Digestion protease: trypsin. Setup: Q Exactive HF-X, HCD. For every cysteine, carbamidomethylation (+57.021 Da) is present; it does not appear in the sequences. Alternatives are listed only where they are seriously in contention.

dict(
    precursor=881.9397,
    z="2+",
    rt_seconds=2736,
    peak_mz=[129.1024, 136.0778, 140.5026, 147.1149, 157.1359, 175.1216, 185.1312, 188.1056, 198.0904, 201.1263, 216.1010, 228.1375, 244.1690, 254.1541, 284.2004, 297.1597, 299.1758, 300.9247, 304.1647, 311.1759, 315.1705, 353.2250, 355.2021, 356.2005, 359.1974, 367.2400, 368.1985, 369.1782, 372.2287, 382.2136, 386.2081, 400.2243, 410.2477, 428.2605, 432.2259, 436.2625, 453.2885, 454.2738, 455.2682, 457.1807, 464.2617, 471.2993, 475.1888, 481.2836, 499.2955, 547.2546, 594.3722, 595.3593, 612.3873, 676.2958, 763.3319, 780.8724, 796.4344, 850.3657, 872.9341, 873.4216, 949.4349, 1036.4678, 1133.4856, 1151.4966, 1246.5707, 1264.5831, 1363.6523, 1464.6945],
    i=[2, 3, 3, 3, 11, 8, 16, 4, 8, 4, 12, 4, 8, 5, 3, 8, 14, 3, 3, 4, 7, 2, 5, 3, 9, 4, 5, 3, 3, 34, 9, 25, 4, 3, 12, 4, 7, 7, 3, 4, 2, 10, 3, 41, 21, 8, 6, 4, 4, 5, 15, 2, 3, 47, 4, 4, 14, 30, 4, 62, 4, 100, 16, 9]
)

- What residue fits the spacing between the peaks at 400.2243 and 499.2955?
  Delta = 99.0712; match: valine (V) (residue mass 99.0684).

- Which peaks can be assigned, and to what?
  y1 = 175.1216, y2 = 304.1647, y3 = 432.2259, y4 = 547.2546, y5 = 676.2958, y6 = 763.3319, y7 = 850.3657, y8 = 949.4349, y9 = 1036.4678, y10 = 1151.4966, y11 = 1264.5831, y12 = 1363.6523, y13 = 1464.6945, b2 = 185.1312, b3 = 299.1758, b4 = 400.2243, b5 = 499.2955, y10-H2O = 1133.4856, y11-H2O = 1246.5707, y14-H2O²⁺ = 780.8724, b4-H2O = 382.2136, b5-H2O = 481.2836, b6-H2O = 594.3722, b6-NH3 = 595.3593, b8-H2O = 796.4344, a2 = 157.1359, a4 = 372.2287, a5 = 471.2993, precursor-H2O²⁺ = 872.9341, precursor-NH3²⁺ = 873.4216, internal NT-CO = 188.1056, internal NT-H2O = 198.0904, internal TV = 201.1263, internal NT = 216.1010, internal LN = 228.1375, internal NTV-H2O = 297.1597, internal NTV = 315.1705

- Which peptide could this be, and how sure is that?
  ALNTVIDSVSSEDQER - 0.99

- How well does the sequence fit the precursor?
  The calculated m/z comes out at 881.9263, for an error of +15.2 ppm.

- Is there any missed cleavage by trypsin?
  None present.

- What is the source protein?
  Hydroxymethylglutaryl-CoA synthase (CKN69_05820, A0A2R8A2H4, Carnobacterium divergens), residues 243 to 258 (other genes whose proteins hold it: 1).

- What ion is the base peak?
  The ion y11 accounts for m/z 1264.5831: the last 11 residues (IDSVSSEDQER), charge 1+.